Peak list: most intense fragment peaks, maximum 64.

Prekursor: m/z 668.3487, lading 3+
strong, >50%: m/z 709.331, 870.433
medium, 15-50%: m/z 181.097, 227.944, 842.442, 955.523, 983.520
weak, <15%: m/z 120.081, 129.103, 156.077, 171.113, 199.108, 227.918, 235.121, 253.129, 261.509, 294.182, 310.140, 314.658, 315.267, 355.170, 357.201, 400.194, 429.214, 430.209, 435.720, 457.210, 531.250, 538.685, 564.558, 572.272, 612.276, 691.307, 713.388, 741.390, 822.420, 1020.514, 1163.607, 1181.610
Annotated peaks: [(156.08, "y1 +H"), (253.13, "y2 +P"), (400.19, "y3 +F"), (612.28, "y5 +PD"), (709.33, "y6 +P"), (355.17, "y6^2+"), (822.42, "y7 +L"), (1020.51, "y9 +PT"), (430.21, "b4"), (531.25, "b5 +T"), (314.66, "b6^2+ +P"), (741.39, "b7 +L"), (870.43, "b8 +E"), (435.72, "b8^2+"), (983.52, "b9 +I"), (1181.61, "b11 +PT"), (235.12, "y2-H2O"), (691.31, "y6-H2O"), (1163.61, "b11-H2O"), (842.44, "a8"), (955.52, "a9"), (171.11, "int TP-CO"), (181.10, "int TP-H2O"), (199.11, "int TP"), (310.14, "int PPD"), (457.21, "int PPDF"), (120.08, "imm(F)")]
Candidates, best first:
1. ASRDTPLEIPTLPPDFPH (firm)
Formula: C91H139N23O28
Theoretical neutral mass: 2002.0160 Da
Error: +4.1 ppm
Share of listed intensity explained: 80%
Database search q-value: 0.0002
From protein: Dehydrogenase/reductase SDR family member 4 (HSD17B14, G5BAH2)
Position in protein: 257-274
Organism: Heterocephalus glaber
Residues whose order the peaks leave open: A1-D4, P10-T11, P14-D15

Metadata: Organisms in this study: Mus musculus and Heterocephalus glaber. Sample details: extract: in-gel tryptic digest. Proteins were digested with trypsin. Instrument: Orbitrap Exploris 480 (fragmentation by HCD).